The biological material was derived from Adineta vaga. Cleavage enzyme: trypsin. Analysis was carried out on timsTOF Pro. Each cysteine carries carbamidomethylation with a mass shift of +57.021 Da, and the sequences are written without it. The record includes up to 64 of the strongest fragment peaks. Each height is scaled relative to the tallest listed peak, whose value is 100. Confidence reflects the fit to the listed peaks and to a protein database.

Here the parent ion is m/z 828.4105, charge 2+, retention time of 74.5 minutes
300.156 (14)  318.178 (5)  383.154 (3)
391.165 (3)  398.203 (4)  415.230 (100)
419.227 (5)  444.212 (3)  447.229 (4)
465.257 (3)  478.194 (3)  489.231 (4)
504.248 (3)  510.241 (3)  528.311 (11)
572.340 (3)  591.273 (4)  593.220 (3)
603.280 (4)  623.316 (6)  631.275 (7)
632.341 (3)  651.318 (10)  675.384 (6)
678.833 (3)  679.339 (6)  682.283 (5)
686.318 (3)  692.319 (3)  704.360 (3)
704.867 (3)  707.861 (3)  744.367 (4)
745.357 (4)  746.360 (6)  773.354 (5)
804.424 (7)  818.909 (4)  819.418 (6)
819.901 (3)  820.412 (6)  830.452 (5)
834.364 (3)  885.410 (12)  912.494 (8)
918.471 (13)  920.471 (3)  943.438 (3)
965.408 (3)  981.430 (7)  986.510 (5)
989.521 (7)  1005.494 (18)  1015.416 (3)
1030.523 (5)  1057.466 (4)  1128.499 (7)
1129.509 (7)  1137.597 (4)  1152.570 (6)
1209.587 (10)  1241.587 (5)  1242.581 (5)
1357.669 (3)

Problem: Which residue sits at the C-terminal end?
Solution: Lysine (K)

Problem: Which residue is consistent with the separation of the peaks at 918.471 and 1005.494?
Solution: A residue mass of 87.032, that of serine (S), matches the observed gap of 87.023.

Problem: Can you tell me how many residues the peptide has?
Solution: Residues: 15.

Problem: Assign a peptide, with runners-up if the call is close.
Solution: IADFGFSNEFIPGNK
Certainty: near certain

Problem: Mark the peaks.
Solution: 318.18 -> y3, 415.23 -> y4, 528.31 -> y5, 675.38 -> y6, 804.42 -> y7, 918.47 -> y8, 1005.49 -> y9, 1152.57 -> y10, 1209.59 -> y11, 678.83 -> y12(2+), 300.16 -> b3, 447.23 -> b4, 504.25 -> b5, 651.32 -> b6, 981.43 -> b9, 1128.50 -> b10, 1241.59 -> b11, 398.20 -> y4-NH3, 419.23 -> a4, 623.32 -> a6, 819.90 -> p-NH3(2+), 478.19 -> int FSNE, 1129.51 -> b10 M+1, 1242.58 -> b11 M+1

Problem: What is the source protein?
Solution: MAP/microtubule affinity-regulating kinase 3 (OKA104_LOCUS14308, A0A818WQE5, Adineta steineri), residues 224 to 238 (not unique: other genes encoding it, 5).

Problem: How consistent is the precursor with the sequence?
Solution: The mass error is +4.4 ppm, as the calculated m/z is 828.4068.

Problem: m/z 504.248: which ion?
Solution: You are looking at b5 at m/z 504.248, which corresponds to the first 5 residues (IADFG), charge 1+.